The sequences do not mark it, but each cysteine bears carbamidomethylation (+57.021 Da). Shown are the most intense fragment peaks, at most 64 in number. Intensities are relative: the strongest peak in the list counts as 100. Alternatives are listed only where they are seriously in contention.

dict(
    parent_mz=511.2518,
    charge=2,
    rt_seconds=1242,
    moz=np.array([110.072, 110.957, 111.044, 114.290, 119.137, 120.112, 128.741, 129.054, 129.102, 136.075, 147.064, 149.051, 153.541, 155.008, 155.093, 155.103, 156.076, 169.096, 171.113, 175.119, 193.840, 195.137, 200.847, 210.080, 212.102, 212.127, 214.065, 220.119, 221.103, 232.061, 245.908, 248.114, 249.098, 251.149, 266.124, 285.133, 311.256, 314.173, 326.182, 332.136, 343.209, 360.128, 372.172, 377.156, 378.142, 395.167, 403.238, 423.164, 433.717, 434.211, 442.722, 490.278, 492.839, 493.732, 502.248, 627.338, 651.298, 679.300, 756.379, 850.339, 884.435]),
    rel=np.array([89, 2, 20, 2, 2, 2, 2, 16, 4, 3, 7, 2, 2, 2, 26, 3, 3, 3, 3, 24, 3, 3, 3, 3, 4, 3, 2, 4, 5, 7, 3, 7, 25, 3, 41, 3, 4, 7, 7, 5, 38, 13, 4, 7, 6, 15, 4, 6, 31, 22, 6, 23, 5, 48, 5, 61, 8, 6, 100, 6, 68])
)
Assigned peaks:
m/z 175.119: y1 +R
m/z 343.209: y3 +PA
m/z 490.278: y4 +F
m/z 627.338: y5 +H
m/z 314.173: y5++
m/z 756.379: y6 +E
m/z 884.435: y7 +Q
m/z 442.722: y7++
m/z 266.124: b2 +HQ
m/z 395.167: b3 +E
m/z 679.300: b5 +HF
m/z 326.182: y3-NH3
m/z 433.717: y7-H2O++
m/z 434.211: y7-NH3++
m/z 248.114: b2-H2O
m/z 249.098: b2-NH3
m/z 377.156: b3-H2O
m/z 378.142: b3-NH3
m/z 651.298: a5
m/z 502.248: parent-H2O++
m/z 169.096: internal-PA
m/z 285.133: internal-HF
m/z 110.072: H immonium
Match: HQEHFPAR
ID confidence: secure
Chemical formula: C45H64N16O12 | Monoisotopic mass: 1020.4890 Da | Error: +0.1 ppm | Bonds covered: 6 of 7 | Observed mass: 1020.489 Da | Stretches of unproven order: P6-A7

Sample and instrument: This sample is of Homo sapiens origin. Fragmentation mode: HCD.